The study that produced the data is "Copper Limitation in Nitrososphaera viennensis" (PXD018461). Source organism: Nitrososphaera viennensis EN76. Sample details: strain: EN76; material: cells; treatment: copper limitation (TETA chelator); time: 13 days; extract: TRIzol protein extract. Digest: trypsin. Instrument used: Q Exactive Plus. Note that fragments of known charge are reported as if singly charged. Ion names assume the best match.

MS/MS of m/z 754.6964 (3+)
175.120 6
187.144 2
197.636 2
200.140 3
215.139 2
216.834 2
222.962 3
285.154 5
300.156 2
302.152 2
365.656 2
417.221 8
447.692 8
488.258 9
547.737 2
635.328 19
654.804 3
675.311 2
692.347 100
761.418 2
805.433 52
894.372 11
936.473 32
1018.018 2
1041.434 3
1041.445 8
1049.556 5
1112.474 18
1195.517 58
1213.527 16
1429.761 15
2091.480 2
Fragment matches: y1+ at 175.120, y3+ at 417.221, y4+ at 488.258, y5+ at 635.328, y6+ at 692.347, y7+ at 805.433, y8+ at 936.473, y9+ at 1049.556, b7+ at 894.372, b7++ at 447.692, b8+ at 1041.445, b9+ at 1112.474, b10+ at 1213.527, b9-H2O++ at 547.737, b10-H2O+ at 1195.517, b11-H2O++ at 654.804, TL-CO internal at 187.144, TL internal at 215.139, MLG internal at 302.152
ID: HVHEFEDFATLMLGFANQR
Probability: 0.99
Modified residues: none | Molecular formula: C102H148N28O29S | Monoisotopic mass: 2261.0688 Da | Precursor error: -0.6 ppm | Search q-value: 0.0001 | Taxon: Nitrososphaera viennensis | Order taken from the database: H1-D7, N17-Q18